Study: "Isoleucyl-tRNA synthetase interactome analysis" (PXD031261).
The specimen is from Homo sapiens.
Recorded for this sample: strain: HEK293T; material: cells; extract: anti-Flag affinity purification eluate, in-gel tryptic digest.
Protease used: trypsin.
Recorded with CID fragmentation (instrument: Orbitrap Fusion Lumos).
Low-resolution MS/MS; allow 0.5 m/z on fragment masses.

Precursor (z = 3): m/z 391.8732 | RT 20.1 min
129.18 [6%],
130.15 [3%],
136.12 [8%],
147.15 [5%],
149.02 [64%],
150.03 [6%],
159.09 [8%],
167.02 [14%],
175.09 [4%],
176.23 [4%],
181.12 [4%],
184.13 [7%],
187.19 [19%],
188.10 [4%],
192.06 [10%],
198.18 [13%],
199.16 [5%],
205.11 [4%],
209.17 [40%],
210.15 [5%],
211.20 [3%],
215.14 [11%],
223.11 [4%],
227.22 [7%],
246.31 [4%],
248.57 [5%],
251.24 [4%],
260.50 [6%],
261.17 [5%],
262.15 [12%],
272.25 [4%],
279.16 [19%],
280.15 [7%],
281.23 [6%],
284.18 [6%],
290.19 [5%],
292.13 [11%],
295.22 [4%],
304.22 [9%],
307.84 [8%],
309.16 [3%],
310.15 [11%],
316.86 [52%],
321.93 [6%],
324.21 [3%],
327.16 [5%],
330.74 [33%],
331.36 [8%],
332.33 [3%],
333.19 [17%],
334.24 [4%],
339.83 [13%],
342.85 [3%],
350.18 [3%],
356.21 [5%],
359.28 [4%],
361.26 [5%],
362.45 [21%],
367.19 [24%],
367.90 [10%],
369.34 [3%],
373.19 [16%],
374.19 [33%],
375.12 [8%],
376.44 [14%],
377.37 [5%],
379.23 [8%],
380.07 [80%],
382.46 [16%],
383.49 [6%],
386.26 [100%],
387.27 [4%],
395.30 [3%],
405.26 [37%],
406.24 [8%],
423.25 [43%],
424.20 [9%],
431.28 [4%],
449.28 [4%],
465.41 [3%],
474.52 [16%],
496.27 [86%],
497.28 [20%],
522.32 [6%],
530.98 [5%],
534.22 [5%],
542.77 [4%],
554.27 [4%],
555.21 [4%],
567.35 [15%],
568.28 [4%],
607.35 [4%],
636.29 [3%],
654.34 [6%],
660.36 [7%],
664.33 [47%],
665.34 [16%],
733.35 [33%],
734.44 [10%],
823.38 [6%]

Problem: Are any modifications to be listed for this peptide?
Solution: Yes. To be listed: oxidation on M7.

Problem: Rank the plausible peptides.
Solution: LLRHSSM(+15.99)ADK - 0.99

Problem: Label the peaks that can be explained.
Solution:
147.15  y1
192.06  b3^2+
209.17  b2-18
227.22  b2
262.15  y2
304.22  b5^2+
316.86  y8^3+
333.19  y3
386.26  parent-18^3+
474.52  y8^2+
567.35  y5
568.28  y5 iso1
607.35  b5
654.34  y6